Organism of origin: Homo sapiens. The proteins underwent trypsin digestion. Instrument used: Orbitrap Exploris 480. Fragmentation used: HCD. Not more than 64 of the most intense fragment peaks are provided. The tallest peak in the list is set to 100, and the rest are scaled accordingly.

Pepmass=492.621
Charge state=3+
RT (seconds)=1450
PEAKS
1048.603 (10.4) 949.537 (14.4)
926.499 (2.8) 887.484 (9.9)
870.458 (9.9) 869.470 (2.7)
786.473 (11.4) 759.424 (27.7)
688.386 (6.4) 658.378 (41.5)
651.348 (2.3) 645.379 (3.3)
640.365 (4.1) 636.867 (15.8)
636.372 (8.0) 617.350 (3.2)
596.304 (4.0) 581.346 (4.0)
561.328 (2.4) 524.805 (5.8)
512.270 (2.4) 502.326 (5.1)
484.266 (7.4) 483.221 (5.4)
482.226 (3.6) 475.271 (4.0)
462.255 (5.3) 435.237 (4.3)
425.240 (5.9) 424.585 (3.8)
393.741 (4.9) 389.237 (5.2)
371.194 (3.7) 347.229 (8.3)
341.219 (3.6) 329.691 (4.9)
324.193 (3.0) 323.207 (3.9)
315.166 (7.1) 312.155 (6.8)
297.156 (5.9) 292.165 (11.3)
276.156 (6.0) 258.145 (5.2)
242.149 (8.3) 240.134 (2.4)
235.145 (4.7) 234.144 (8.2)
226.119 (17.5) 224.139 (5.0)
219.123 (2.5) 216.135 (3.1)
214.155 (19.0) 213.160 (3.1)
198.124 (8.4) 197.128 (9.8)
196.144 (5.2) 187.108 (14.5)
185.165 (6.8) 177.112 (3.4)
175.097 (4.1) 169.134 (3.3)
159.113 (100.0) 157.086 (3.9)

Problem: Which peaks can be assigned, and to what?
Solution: 234.14 -> y2 +SK; 347.23 -> y3 +L; 462.26 -> y4 +D; 561.33 -> y5 +V; 658.38 -> y6 +P; 329.69 -> y6^2; 786.47 -> y7 +K; 393.74 -> y7^2; 949.54 -> y8 +Y; 475.27 -> y8^2; 1048.60 -> y9 +V; 524.81 -> y9^2; 581.35 -> y10^2 +I; 645.38 -> y11^2 +Q; 187.11 -> b2 +SV; 315.17 -> b3 +Q; 216.14 -> y2-H2O; 640.37 -> y6-H2O; 636.37 -> y11-H2O^2; 636.87 -> y11-NH3^2; 297.16 -> b3-H2O; 159.11 -> a2; 169.13 -> internal-PV-CO; 185.17 -> internal-IV-CO; 197.13 -> internal-PV; 213.16 -> internal-IV; 214.16 -> internal-QI-CO; 242.15 -> internal-QI; 292.17 -> internal-YK; 312.16 -> internal-PVD; 341.22 -> internal-VQI; 425.24 -> internal-PVDL; 512.27 -> internal-PVDLS

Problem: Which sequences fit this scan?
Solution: SVQIVYKPVDLSK
Confidence: confident

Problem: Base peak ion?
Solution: What appears at m/z 159.113 is a2, namely the first 2 residues (SV), charge 1+, minus CO.

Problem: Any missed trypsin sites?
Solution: None were missed.

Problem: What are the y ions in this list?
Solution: y2, y3, y4, y5, y6, y7, y8, y9, y10 and y11.

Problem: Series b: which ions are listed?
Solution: b2 and b3.